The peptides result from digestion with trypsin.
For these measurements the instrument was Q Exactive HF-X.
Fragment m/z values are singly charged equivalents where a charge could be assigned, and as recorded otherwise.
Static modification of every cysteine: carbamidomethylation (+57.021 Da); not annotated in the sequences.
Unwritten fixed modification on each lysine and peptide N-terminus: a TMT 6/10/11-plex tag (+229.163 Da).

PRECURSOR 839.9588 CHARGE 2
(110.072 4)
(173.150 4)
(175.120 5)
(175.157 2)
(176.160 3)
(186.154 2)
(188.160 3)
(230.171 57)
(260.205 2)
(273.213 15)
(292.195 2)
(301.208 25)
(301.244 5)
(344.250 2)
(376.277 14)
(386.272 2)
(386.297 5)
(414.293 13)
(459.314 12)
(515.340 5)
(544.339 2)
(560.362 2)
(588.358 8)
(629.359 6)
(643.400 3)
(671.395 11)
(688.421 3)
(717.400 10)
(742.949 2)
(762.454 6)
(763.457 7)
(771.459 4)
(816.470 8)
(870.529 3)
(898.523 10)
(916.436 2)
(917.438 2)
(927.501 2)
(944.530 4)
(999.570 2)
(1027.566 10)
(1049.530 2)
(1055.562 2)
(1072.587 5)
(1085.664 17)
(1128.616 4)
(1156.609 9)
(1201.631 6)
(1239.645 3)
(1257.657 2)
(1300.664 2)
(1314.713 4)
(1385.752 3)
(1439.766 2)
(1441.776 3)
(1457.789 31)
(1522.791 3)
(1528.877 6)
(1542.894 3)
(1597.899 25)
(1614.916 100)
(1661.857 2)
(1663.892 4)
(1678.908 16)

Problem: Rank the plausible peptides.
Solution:
1) ALEQQVEEM[+15.9949]K [0.99]

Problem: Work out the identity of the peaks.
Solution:
376.277 y1
301.208 b1
414.293 b2
671.395 b4
898.523 b6
1027.566 b7
1156.609 b8
459.314 y2-CH4SO
588.358 y3-CH4SO
717.400 y4-CH4SO
816.470 y5-CH4SO
944.530 y6-CH4SO
1072.587 y7-CH4SO
1201.631 y8-CH4SO
1314.713 y9-CH4SO
1239.645 b9-CH4SO
273.213 a1
386.297 a2
515.340 a3
643.400 a4
870.529 a6
999.570 a7
1128.616 a8
1678.908 precursor
230.171 intact tag

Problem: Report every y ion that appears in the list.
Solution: y1.